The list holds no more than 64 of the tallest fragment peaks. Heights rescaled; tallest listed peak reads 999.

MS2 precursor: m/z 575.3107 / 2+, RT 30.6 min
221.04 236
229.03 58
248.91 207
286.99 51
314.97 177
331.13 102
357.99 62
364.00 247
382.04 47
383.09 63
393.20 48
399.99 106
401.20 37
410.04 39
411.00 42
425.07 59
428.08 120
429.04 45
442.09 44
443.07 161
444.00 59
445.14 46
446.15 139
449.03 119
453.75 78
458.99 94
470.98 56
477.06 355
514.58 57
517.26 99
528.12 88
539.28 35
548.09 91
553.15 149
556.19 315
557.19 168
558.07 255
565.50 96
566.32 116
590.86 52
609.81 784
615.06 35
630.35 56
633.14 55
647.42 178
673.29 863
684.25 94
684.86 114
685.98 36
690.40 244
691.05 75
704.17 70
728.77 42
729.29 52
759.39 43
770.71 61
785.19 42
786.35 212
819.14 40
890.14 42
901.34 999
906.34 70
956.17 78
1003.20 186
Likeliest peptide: TFDIVGADAIK (prob. 0.99)
Mods: none
Chemical formula: C52H84N12O17
Mass error: -0.8 ppm
Bonds covered: 6 of 10
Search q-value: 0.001
From protein: Nicotinate phosphoribosyltransferase (pncB, A0A510NAI0)
Measured neutral mass: 1148.607 Da
Assignments:
- y3, 331.13
- y4, 446.15
- y5, 517.26
- y7, 673.29
- y8, 786.35
- y9, 901.34
- b2, 248.91
- b3, 364.00
- b4, 477.06
- b6, 633.14
- b7, 704.17
- b8, 819.14
- y4-H2O, 428.08
- y6-H2O, 556.19
- a2, 221.04
- a4, 449.03
- prec-H2O²⁺, 566.32

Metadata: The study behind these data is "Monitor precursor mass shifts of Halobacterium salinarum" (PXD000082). The study covers Halobacterium salinarum and Homo sapiens. Experimental condition: strain: NRC-1; material: gas vesicle-depleted cell lysate; medium: complex Halobacterium medium with trace metals (CM+). Cleaved with trypsin. Note that the data were acquired on LTQ Orbitrap with CID fragmentation. Low-resolution MS/MS; allow 0.5 m/z on fragment masses.